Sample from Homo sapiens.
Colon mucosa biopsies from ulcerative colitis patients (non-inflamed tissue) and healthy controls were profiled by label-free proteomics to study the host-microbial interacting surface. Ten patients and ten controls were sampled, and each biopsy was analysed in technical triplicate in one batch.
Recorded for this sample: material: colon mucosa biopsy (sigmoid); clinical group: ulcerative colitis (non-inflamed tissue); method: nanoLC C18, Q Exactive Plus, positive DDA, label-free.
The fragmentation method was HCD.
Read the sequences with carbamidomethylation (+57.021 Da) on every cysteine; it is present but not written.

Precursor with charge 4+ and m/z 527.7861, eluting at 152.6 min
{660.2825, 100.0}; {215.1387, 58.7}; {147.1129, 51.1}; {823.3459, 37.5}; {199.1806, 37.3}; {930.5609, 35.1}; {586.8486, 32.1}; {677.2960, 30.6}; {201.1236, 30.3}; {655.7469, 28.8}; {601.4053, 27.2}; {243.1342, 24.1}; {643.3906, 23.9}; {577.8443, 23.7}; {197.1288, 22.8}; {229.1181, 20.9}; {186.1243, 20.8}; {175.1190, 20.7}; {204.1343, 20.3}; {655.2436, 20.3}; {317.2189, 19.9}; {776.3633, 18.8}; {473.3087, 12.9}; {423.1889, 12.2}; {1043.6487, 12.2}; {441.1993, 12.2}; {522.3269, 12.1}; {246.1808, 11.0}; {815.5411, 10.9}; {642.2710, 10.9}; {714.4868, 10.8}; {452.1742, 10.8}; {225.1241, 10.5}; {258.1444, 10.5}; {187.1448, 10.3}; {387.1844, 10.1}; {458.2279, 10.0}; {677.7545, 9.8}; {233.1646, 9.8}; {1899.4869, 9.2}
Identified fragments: 660.2825 -> b6, 215.1387 -> TI internal, 147.1129 -> y1, 823.3459 -> b7, 930.5609 -> y8, 586.8486 -> y10(2+), 201.1236 -> LD-CO internal, 601.4053 -> y5, 243.1342 -> LE internal, 643.3906 -> y11(2+), 577.8443 -> y10-H2O(2+), 197.1288 -> TI-H2O internal, 229.1181 -> LD internal, 473.3087 -> y4, 1043.6487 -> y9, 441.1993 -> b4-NH3, 522.3269 -> y9(2+), 246.1808 -> y2, 815.5411 -> y7, 642.2710 -> b6-H2O, 714.4868 -> y6, 225.1241 -> LE-H2O internal, 258.1444 -> b2, 187.1448 -> TI-CO internal, 387.1844 -> b3, 458.2279 -> b4
Peptide matches:
1. KEEASDYLELDTIKNLVK (confident)
Chemical formula: C93H154N22O33; Precursor error: +4.9 ppm; Intensity explained: 70%; Backbone bonds with an ion: 14 of 17; From protein: Endoplasmin (HSP90B1, P14625); Residues: 252-269; Taxon: Homo sapiens